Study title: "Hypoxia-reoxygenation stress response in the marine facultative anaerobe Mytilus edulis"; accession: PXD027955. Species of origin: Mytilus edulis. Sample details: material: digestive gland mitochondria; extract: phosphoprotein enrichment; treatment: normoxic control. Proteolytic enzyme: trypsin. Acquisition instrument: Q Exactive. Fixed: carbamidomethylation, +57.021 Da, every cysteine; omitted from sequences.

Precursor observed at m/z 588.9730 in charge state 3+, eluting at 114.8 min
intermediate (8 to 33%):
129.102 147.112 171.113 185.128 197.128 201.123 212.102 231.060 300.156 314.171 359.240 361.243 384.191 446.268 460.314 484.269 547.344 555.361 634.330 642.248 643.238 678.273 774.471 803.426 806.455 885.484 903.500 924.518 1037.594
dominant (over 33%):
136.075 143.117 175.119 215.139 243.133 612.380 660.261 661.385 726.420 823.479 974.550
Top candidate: QFDDATIAEINSVTLK (high)
Calculated mass: 1763.8941 Da
Backbone bonds with an ion: 9 of 15
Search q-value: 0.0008
Organism: Mytilus edulis
Measured neutral mass: 1763.897 Da
Order not shown by the fragments: Q1-T6, T14-L15
Ion assignments: y1 = 147.112; y3 = 361.243; y4 = 460.314; y5 = 547.344; y6 = 661.385; y7 = 774.471; y8 = 903.500; y9 = 974.550; b6 = 678.273; y1-H2O = 129.102; b6-H2O = 660.261; IAE internal = 314.171